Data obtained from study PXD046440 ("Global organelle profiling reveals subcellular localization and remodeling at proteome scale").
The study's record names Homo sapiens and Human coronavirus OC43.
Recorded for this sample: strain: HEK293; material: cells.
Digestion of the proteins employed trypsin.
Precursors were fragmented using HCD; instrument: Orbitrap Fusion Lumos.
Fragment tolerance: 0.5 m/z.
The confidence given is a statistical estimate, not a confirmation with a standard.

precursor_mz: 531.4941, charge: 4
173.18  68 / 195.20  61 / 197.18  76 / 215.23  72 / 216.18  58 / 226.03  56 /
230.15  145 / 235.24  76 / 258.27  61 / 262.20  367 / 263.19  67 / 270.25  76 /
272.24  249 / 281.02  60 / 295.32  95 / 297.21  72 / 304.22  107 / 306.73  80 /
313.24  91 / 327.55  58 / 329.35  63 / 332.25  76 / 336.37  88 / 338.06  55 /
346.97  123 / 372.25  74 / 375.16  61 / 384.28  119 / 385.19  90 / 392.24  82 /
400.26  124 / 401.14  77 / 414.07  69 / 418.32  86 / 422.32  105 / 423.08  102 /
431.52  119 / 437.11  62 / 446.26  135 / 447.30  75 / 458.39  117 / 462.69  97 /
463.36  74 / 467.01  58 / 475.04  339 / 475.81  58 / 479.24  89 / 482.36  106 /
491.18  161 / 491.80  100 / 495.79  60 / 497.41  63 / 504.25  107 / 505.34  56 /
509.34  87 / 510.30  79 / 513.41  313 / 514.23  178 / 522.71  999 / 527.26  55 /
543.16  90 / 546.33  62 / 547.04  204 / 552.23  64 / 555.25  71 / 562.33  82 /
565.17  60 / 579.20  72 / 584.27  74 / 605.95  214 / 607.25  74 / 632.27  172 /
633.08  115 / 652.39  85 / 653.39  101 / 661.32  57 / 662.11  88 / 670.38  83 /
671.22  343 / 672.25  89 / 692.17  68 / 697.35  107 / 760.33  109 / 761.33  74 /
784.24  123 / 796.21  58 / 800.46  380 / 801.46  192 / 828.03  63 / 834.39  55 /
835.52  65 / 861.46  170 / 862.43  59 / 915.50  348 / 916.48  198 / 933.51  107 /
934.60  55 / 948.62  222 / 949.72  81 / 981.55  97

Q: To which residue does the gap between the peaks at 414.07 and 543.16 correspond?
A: The step is 129.09; glutamate (E) has residue mass 129.04 and matches it.

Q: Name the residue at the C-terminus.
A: Residue: lysine (K).

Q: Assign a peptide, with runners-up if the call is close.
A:
* M(+15.99)EHEQIETQGQVNHNGQK	99%

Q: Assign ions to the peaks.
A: b4++ at 272.24; y3 at 332.25; b5++ at 336.37; b3 at 414.07; y4 at 446.26; y9++ at 491.18; b4 at 543.16; y10++ at 555.25; y11++ at 605.95; y12++ at 670.38; b5 at 671.22; b5 isotope at 672.25; y6 at 697.35; b6 at 784.24; y9 at 981.55

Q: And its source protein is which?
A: ADP-ribosylation factor-like protein 13B (ARL13B, Q3SXY8, Homo sapiens), residues 293 to 310.

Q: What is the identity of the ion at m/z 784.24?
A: The identity of the m/z 784.24 peak is b6: the first 6 residues (MEHEQI), charge 1+.

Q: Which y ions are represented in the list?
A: y3, y4, y6, y9, y10, y11 and y12.